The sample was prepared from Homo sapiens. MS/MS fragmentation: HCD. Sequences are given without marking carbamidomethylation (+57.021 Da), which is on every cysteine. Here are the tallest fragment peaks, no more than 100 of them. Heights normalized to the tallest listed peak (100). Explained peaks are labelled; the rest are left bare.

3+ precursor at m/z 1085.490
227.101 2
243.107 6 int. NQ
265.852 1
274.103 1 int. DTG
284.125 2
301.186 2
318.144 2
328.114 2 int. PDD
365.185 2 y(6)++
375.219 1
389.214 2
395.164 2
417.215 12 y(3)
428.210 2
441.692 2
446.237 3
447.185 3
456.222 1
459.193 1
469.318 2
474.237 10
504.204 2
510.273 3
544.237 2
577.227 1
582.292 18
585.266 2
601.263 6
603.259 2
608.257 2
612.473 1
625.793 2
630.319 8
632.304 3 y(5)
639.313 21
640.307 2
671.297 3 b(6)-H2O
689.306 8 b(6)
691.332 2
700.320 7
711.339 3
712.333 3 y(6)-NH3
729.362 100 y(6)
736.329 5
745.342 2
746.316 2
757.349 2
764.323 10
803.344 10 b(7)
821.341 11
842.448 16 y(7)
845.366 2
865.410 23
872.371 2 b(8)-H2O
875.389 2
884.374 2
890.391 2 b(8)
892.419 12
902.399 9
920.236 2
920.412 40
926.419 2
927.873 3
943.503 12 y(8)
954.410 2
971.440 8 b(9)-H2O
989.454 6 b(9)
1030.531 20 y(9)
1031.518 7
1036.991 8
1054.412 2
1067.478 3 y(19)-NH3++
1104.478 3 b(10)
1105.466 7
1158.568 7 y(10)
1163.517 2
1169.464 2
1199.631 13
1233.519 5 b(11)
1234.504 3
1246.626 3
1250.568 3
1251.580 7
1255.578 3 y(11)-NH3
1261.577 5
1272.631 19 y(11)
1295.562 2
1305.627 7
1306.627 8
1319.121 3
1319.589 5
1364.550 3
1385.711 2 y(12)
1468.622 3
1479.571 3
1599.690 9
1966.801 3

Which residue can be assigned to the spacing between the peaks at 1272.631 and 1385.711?
Difference 113.080, in line with leucine or isoleucine (L/I) (residue mass 113.084).

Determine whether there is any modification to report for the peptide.
Yes. What should be reported: oxidation on M12.

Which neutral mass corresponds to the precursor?
Taking the proton mass 1.00728 off the m/z and then multiplying by 3 gives 3253.448 Da.

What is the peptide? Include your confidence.
  TPDDFLNSVDEM[Oxidation]DTGDTINQSTLPSQQNR, strong